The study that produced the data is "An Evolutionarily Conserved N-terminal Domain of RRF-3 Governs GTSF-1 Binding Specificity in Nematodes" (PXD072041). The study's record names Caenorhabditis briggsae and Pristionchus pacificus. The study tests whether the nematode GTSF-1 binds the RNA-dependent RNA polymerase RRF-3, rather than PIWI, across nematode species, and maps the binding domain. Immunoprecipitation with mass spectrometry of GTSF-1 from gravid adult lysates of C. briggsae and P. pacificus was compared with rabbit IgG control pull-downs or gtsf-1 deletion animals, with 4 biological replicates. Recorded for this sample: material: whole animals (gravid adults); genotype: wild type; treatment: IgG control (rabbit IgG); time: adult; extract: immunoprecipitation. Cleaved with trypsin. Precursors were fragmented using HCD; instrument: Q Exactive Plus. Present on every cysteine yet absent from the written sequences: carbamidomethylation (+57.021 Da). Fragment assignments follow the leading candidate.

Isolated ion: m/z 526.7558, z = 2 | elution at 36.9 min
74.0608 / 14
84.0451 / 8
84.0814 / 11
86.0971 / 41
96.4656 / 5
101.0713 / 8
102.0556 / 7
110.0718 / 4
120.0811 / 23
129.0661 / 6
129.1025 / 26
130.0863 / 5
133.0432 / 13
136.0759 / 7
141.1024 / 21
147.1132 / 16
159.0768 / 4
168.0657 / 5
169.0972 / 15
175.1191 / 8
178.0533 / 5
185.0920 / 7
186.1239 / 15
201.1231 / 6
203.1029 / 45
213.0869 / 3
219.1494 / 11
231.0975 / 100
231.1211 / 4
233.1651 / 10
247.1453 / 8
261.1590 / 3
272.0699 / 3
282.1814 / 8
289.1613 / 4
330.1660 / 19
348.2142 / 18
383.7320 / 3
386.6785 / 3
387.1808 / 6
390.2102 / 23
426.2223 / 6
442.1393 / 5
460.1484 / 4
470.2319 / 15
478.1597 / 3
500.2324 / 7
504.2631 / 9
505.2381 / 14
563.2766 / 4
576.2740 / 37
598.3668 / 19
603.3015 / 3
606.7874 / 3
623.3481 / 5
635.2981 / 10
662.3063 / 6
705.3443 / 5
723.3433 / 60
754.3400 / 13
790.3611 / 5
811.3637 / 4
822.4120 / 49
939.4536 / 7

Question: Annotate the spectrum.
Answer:
175.1191 → y1
390.2102 → y4
505.2381 → y5
576.2740 → y6
723.3433 → y7
822.4120 → y8
231.0975 → b2
330.1660 → b3
213.0869 → b2-H2O
74.0608 → a1
203.1029 → a2
159.0768 → internal SA
219.1494 → internal VF-CO
247.1453 → internal VF
84.0451 → immonium E-H2O
102.0556 → immonium E
120.0811 → immonium F

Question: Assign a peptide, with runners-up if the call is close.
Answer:
* TEVFADGSAR: 0.99

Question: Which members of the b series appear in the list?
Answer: b2 and b3.

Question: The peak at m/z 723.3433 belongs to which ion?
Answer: The peak at m/z 723.3433 is y7: the last 7 residues (FADGSAR), charge 1+.

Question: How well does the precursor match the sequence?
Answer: m/z (calc) = 526.7540; error = +3.4 ppm.